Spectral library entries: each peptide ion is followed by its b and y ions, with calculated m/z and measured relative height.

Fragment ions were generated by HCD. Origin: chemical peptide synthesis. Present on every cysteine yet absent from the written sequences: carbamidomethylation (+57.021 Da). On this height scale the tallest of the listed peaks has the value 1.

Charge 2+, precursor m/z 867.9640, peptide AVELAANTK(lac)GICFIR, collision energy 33
171.113: 1.000 = b2
300.155: 0.900 = b3
175.119: 0.415 = y1
413.239: 0.191 = b4
435.271: 0.176 = y3
484.277: 0.130 = b5
288.203: 0.127 = y2
765.408: 0.125 = y6
555.314: 0.083 = b6

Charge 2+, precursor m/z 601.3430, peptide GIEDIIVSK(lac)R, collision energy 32
674.420: 1.000 = y5
561.336: 0.692 = y4
171.113: 0.473 = b2
462.267: 0.391 = y3
415.182: 0.321 = b4
902.531: 0.299 = y7
1031.573: 0.251 = y8
787.504: 0.213 = y6
175.119: 0.163 = y1
528.266: 0.120 = b5
300.155: 0.108 = b3
375.235: 0.086 = y2
641.350: 0.016 = b6
337.713: 0.008 = y5^2+
740.419: 0.006 = b7
394.255: 0.005 = y6^2+
827.451: 0.003 = b8
1027.567: 0.001 = b9
572.832: 0.001 = y9^2+
1144.657: 0.001 = y9

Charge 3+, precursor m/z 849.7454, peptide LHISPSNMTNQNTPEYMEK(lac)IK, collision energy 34
1109.555: 1.000 = y8
251.150: 0.940 = b2
364.234: 0.510 = b3
883.459: 0.363 = y6
749.394: 0.283 = b7
460.313: 0.259 = y3
555.281: 0.245 = y8^2+
451.266: 0.207 = b4
589.356: 0.187 = y4
720.396: 0.180 = y5
1210.602: 0.169 = y9
1012.502: 0.169 = y7
147.113: 0.164 = y1
981.482: 0.153 = b9
260.197: 0.153 = y2
880.435: 0.146 = b8
1095.525: 0.138 = b10
1324.645: 0.111 = y10
1337.627: 0.059 = b12